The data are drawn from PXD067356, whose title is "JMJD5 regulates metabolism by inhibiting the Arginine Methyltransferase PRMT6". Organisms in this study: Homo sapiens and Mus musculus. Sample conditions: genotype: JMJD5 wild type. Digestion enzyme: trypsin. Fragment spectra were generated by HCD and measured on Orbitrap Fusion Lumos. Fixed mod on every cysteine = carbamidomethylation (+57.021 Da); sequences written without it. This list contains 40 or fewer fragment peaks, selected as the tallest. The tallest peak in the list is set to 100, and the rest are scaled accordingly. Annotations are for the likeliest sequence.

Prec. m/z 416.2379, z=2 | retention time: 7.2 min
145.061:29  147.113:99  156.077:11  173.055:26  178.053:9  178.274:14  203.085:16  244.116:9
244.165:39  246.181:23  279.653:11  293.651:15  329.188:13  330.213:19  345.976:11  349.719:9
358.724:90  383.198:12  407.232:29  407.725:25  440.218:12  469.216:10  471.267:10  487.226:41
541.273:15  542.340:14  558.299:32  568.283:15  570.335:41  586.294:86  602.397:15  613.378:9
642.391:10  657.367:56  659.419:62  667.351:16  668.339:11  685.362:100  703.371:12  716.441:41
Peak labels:
147.113 y1 +K
246.181 y2 +V
659.419 y5 +KER
330.213 y5++
716.441 y6 +G
358.724 y6++
173.055 b2 +DG
586.294 b5 +KER
293.651 b5++
685.362 b6 +V
642.391 y5-NH3
349.719 y6-H2O++
568.283 b5-H2O
667.351 b6-H2O
668.339 b6-NH3
145.061 a2
558.299 a5
657.367 a6
407.232 p-H2O++
407.725 p-NH3++
471.267 internal GKER
Proposed peptide: DGKERVK
Est. probability: 60%
Observed mass: 830.461 Da